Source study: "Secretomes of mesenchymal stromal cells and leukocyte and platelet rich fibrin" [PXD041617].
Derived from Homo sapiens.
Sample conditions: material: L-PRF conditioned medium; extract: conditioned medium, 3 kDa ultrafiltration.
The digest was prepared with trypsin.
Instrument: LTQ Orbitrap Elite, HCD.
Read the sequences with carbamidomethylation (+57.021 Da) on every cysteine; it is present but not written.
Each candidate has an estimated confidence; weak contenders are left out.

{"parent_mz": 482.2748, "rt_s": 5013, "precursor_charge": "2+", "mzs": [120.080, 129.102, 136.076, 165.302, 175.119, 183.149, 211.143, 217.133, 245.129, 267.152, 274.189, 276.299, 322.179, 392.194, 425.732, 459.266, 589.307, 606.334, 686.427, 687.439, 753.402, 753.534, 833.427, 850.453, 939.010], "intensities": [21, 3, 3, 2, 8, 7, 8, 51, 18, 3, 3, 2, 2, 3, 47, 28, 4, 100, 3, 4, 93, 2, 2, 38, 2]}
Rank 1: IPFFGQVR (99%)
Monoisotopic mass: 962.5338 Da
Precursor mass error: +1.3 ppm
Explained intensity: 94%
Bond coverage: 6 of 7
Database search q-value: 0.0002
From protein: Alpha-2-macroglobulin (A2M, P01023)
Protein positions: 363-370
Protein's organism: Homo sapiens
Order not fixed by the main ion series: G5-Q6
Peak annotations: {"y1": 175.119, "y2": 274.189, "y4": 459.266, "y5": 606.334, "y6": 753.402, "y7": 850.453, "y7^2": 425.732, "b2": 211.143, "y5-17": 589.307, "y7-17": 833.427, "a2": 183.149, "internal PF-28": 217.133, "internal PF": 245.129, "internal PFF": 392.194, "imm F": 120.080}